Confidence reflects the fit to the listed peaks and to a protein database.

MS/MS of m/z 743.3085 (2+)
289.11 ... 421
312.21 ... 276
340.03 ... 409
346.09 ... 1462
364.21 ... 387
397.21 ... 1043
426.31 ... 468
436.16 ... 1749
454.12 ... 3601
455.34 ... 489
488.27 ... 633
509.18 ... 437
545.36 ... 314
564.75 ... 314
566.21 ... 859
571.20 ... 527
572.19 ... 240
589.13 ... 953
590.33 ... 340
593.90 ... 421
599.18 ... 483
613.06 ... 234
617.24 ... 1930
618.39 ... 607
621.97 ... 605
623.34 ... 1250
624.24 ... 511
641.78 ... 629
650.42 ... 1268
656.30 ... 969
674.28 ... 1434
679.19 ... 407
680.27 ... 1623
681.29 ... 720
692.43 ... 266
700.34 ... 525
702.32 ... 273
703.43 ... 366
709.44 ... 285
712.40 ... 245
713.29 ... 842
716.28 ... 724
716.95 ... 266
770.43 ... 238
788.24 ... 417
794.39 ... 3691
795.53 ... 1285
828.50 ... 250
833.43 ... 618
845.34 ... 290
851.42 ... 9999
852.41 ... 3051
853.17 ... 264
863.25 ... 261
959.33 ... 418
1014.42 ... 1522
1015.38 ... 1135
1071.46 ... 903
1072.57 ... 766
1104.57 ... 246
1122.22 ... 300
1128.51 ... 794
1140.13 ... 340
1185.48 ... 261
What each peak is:
mz,ion
289.11,y3
340.03,b5-H2O
346.09,y4
397.21,b6-H2O
426.31,y11(2+)
454.12,b7-H2O
509.18,y5
564.75,y14(2+)
566.21,y6
617.24,b8-H2O
618.39,b8-H2O isotope
623.34,y7
624.24,y7 isotope
650.42,y17(2+)
674.28,b9-H2O
680.27,y8
681.29,y8 isotope
788.24,b11-H2O
794.39,y10
795.53,y10 isotope
845.34,b12-H2O
851.42,y11
852.41,y11 isotope
863.25,b12
959.33,b14-H2O
1014.42,y12
1015.38,y12 isotope
1071.46,y13
1072.57,y13 isotope
1128.51,y14
1185.48,y15
ID: EGGGGGGYGGGGGGYGGGR [almost certain, 99%]
Modifications: none | Calculated monoisotopic mass: 1484.6029 Da | Intensity explained: 73% | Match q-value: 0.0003 | Precursor neutral mass: 1484.602 Da

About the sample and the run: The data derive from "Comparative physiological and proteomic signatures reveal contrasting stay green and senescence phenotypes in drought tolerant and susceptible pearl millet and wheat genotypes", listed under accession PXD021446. Organisms in this study: Triticum aestivum and [Pennisetum] glaucum subsp. monodii. Recorded for this sample: extract: total protein, SDS-PAGE pre-fractionated, in-gel tryptic digest. The enzyme used for digestion was trypsin. Measured on LTQ Orbitrap Elite (CID). MS2 resolution: low (0.5 m/z tolerance).